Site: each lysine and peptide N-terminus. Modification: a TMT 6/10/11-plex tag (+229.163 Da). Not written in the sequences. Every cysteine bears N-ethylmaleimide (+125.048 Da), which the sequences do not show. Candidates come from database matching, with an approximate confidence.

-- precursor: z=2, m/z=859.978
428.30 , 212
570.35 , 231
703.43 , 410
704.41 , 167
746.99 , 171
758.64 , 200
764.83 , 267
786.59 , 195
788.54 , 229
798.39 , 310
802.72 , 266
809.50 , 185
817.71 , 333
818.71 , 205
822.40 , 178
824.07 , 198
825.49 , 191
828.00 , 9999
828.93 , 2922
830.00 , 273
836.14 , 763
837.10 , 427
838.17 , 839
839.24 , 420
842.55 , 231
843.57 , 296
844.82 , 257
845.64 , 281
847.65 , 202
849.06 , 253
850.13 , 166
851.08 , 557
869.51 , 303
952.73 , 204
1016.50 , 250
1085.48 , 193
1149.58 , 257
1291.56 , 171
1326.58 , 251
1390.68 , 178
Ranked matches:
- VVAACAM[Oxidation]PVMK - 90%
Elemental formula: C70[13C]8H133N15[15N]2O19S3; Calculated monoisotopic mass: 1717.9335 Da; Matched intensity: 11%; Bond coverage: 5 of 10; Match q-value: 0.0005; Source protein: NADH-ubiquinone oxidoreductase 75 kDa subunit, mitochondrial (Ndufs1, Q91VD9); Species: Mus musculus; Neutral mass: 1717.941 Da
Peaks accounted for:
428.30 , 212 b2
570.35 , 231 b4
703.43 , 410 y4
704.41 , 167 y4 isotope
746.99 , 171 unassigned
758.64 , 200 unassigned
764.83 , 267 unassigned
786.59 , 195 unassigned
788.54 , 229 unassigned
798.39 , 310 b5
802.72 , 266 unassigned
809.50 , 185 unassigned
817.71 , 333 unassigned
818.71 , 205 unassigned
822.40 , 178 unassigned
824.07 , 198 unassigned
825.49 , 191 unassigned
828.00 , 9999 unassigned
828.93 , 2922 unassigned
830.00 , 273 unassigned
836.14 , 763 unassigned
837.10 , 427 unassigned
838.17 , 839 unassigned
839.24 , 420 unassigned
842.55 , 231 unassigned
843.57 , 296 unassigned
844.82 , 257 unassigned
845.64 , 281 unassigned
847.65 , 202 unassigned
849.06 , 253 unassigned
850.13 , 166 unassigned
851.08 , 557 precursor-H2O 2+
869.51 , 303 b6
952.73 , 204 unassigned
1016.50 , 250 b7
1085.48 , 193 unassigned
1149.58 , 257 y7
1291.56 , 171 unassigned
1326.58 , 251 unassigned
1390.68 , 178 unassigned

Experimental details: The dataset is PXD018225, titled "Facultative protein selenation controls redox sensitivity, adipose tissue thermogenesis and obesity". The biological material was derived from Mus musculus. Digestion: trypsin. Instrument: LTQ Orbitrap Velos; fragmentation: CID. MS2 resolution: low (0.5 m/z tolerance).